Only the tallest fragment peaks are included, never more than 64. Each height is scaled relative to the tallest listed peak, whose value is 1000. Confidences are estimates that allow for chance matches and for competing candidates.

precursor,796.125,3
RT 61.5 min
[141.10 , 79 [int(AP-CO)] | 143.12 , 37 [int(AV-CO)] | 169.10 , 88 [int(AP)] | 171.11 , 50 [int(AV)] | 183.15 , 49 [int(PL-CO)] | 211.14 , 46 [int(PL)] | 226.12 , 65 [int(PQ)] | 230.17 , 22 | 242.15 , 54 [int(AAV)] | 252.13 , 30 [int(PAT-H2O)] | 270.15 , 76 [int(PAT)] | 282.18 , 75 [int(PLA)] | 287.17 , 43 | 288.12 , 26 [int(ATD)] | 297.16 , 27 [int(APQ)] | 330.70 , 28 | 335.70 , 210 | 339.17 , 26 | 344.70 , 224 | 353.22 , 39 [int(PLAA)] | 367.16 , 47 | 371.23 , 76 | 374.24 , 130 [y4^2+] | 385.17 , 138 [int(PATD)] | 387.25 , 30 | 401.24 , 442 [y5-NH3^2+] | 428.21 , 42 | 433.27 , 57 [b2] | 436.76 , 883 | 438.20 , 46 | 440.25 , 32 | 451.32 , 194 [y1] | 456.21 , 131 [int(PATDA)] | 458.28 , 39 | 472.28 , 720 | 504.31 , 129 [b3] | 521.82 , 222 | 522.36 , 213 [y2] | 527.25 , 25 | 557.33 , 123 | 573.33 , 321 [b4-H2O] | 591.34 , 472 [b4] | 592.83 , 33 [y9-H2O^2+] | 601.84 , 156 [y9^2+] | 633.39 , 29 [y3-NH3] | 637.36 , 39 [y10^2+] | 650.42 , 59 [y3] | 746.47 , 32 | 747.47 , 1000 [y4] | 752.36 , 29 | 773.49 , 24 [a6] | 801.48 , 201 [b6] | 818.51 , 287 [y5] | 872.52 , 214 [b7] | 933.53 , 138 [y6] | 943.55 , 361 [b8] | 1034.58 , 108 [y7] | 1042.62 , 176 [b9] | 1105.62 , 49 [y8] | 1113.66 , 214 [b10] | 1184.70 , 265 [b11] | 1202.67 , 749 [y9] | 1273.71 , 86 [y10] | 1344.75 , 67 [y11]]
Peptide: (tmtpro)-GAASPLAAVAAPATDAPQAK(tmtpro)
How sure: firm
Competing matches: none found
Theoretical neutral mass: 2385.3513 Da
Intensity explained: 71%
Backbone bonds with an ion: 17 of 19
Source protein: Neural cell adhesion molecule 1 (Ncam1, P13595)
Precursor neutral mass: 2385.353 Da
Cleavage: one end was not made by the enzyme
Order taken from the database: G1-A2, P5-L6

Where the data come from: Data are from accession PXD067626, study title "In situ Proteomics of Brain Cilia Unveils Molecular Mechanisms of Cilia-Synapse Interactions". Taxonomy: Mus musculus. Conditions of this sample: extract: streptavidin-enriched biotinylated proteins; fraction: fraction 7. Digestion: trypsin. The spectra were recorded with HCD fragmentation.